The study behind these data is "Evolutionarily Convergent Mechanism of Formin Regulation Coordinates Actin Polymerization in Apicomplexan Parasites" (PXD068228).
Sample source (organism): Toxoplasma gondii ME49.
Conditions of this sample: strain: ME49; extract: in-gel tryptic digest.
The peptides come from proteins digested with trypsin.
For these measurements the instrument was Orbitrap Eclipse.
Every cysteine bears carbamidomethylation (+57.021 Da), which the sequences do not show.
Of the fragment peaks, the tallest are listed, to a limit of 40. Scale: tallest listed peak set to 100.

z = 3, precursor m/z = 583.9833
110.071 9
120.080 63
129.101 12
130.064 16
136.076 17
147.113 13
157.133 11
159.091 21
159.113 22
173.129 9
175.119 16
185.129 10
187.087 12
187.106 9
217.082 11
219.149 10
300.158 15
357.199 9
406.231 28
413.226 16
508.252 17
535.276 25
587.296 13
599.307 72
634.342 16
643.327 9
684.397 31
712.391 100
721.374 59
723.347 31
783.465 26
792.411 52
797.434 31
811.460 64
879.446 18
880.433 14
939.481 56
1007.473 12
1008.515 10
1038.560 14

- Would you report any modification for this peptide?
  None to report.

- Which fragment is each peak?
  147.113 (y1 +K), 406.231 (y4 +SAT), 535.276 (y5 +E), 634.342 (y6 +V), 721.374 (y7 +S), 792.411 (y8 +A), 939.481 (y9 +F), 413.226 (b4), 599.307 (b5 +W), 300.158 (b5^2), 712.391 (b6 +I), 811.460 (b7 +V), 129.101 (y1-H2O), 684.397 (a6), 783.465 (a7), 217.082 (int. ES), 120.080 (Imm-F), 159.091 (Imm-W)

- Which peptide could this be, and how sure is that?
  RGQAWIVFASVESATK, 0.99

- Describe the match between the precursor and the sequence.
  Calculation gives m/z 583.9809, hence an error of +4.1 ppm.